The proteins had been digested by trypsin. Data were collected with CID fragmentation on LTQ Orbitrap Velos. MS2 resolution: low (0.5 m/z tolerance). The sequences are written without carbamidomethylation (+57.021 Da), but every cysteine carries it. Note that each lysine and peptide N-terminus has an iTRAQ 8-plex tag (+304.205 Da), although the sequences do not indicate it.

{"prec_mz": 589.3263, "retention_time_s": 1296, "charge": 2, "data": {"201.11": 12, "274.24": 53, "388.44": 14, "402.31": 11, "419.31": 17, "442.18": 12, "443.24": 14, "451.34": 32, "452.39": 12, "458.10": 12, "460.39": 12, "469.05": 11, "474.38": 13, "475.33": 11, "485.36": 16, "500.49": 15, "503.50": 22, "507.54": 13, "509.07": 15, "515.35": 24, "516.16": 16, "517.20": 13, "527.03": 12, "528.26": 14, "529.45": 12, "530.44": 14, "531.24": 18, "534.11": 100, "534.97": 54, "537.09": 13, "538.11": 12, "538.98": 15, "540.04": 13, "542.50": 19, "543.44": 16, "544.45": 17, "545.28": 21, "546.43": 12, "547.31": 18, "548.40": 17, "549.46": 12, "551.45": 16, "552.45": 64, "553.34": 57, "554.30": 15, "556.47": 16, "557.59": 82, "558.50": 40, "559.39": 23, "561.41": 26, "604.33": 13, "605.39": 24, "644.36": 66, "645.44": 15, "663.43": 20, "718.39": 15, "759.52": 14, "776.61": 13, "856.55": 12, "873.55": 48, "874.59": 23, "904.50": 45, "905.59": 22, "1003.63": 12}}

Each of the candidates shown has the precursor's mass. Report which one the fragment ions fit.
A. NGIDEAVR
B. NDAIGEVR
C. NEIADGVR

(B)
b and y ion matches: 6 for A, 10 for B and 7 for C.

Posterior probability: 0.99
Peak labels:
  274.24 y_2
  460.39 y_4
  644.36 y_6
  759.52 y_7
  419.31 b_1
  605.39 b_3
  718.39 b_4
  904.50 b_6
  1003.63 b_7
  443.24 y_4-NH3
  645.44 y_6 isotope
  905.59 b_6 isotope